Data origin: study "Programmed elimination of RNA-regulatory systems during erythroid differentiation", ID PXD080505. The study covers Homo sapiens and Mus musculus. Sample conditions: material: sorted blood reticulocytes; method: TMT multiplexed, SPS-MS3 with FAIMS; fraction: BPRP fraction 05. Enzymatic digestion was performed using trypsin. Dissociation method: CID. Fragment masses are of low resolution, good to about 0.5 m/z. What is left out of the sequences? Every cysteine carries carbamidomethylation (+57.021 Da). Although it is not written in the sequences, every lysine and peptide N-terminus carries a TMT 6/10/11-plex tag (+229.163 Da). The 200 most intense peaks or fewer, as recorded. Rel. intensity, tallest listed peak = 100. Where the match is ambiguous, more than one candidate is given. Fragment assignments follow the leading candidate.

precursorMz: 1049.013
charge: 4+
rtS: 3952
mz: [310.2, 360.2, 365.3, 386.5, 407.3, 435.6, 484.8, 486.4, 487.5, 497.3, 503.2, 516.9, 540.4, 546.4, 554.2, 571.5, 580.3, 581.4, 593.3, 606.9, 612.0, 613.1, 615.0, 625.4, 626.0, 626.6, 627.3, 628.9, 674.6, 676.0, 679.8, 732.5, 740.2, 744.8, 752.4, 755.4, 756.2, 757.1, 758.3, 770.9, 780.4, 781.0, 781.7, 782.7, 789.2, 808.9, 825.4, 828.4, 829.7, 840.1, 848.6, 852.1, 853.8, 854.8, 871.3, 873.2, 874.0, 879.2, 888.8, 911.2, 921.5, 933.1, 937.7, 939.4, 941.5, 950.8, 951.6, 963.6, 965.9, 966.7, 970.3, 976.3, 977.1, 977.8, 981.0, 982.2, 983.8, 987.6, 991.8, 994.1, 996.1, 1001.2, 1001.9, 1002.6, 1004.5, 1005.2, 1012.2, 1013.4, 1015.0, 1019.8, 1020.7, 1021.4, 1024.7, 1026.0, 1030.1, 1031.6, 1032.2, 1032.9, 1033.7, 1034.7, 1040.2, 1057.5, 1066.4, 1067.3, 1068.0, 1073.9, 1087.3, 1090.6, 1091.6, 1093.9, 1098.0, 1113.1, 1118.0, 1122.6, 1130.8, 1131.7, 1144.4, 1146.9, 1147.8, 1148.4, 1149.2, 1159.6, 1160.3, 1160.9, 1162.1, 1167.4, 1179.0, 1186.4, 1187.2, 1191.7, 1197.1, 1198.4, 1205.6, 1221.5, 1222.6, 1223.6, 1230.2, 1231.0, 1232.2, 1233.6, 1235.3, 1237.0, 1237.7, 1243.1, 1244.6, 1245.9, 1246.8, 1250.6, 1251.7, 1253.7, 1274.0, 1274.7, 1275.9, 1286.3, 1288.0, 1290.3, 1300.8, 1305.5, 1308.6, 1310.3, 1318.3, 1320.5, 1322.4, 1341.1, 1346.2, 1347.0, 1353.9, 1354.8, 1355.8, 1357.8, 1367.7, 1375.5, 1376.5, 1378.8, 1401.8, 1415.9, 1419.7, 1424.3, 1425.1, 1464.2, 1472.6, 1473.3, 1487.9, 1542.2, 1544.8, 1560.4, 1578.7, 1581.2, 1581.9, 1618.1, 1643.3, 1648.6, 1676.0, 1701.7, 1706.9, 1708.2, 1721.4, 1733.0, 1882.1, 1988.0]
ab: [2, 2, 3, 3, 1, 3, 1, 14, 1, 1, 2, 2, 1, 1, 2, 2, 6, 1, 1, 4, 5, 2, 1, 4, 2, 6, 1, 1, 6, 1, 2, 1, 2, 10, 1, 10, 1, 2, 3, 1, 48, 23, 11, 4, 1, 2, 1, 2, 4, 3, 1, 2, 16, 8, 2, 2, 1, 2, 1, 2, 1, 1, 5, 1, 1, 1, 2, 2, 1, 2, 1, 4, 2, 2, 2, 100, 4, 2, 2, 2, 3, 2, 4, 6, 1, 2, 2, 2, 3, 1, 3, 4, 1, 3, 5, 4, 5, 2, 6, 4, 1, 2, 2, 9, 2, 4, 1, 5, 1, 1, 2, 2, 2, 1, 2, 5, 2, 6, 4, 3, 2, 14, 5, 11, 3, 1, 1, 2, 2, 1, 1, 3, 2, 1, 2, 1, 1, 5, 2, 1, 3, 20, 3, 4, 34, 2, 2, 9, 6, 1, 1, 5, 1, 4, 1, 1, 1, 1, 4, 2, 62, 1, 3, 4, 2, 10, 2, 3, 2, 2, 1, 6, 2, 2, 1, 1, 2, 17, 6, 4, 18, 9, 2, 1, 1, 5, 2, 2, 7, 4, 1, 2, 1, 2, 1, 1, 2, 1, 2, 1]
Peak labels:
y4 486.4
y4 13C 487.5
y7 755.4
b11++ 780.4
b12++ 853.8
y24+++ 982.2
y16++ 1001.9
b6 1033.7
b6 13C 1034.7
b7 1090.6
b7 13C 1091.6
b17++ 1160.9
b28+++ 1237.0
y20++ 1244.6
b8 1250.6
b8 13C 1251.7
y24++ 1472.6
Sequences that fit:
1. REIELYGCPPDFPEEEEEEEESSAKPGDIVVR | secure
Monoisotopic mass: 4192.0200 Da
Bond coverage: 9 of 31
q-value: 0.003
Protein: Leucine--tRNA ligase, cytoplasmic (Lars1, Q8BMJ2)
Order not shown by the fragments: R1-Y6, P9-D11, P13-E16, E18-K25, P26-D28, I29-R32